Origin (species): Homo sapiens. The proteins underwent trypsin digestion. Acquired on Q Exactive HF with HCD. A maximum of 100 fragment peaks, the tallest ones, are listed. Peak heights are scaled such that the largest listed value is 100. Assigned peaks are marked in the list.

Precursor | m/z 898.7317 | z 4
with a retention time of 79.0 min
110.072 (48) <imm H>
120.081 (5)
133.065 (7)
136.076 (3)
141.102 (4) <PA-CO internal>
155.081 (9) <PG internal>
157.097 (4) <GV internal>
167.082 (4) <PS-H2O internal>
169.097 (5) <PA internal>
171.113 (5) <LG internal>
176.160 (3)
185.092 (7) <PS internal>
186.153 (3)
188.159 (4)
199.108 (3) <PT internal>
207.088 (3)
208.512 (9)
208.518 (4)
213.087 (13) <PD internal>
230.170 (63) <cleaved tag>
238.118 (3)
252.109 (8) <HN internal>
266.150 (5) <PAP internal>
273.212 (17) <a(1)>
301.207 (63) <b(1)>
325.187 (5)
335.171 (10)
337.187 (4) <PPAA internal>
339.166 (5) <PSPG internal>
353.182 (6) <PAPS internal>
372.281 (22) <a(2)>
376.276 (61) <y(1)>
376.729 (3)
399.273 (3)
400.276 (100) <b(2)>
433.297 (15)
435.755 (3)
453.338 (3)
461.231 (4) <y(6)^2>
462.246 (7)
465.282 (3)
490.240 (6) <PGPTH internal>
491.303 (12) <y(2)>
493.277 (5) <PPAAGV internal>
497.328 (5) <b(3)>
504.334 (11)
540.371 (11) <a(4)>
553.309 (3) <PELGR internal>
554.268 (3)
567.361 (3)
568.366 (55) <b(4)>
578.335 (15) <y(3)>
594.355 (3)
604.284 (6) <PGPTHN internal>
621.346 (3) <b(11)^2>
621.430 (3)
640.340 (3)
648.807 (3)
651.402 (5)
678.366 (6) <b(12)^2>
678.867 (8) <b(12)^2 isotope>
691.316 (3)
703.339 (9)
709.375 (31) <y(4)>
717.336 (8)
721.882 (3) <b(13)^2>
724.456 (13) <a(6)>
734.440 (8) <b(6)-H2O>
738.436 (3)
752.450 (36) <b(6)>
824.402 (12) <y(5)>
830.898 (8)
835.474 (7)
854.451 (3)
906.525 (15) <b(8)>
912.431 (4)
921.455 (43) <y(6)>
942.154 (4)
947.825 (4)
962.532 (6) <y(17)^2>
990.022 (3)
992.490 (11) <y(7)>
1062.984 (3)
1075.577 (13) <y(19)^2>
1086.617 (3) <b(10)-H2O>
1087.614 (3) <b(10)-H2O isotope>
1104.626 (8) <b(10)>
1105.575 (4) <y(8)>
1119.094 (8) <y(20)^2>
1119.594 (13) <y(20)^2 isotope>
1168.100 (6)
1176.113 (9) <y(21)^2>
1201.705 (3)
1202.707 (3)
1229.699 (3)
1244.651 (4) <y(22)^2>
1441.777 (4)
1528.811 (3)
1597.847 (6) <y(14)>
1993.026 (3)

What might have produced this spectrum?
[TMT6plex]-AVPAPSPGPTHNSPELGRPPAAGVLAPDMSDK[TMT6plex]
Match confidence: high, 99%
Competing matches: n/a

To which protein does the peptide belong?
Protein FAM83H (FAM83H, Q6ZRV2), residues 1056 to 1087.

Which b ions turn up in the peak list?
b1, b2, b3, b4, b6, b8, b10, b11, b12 and b13.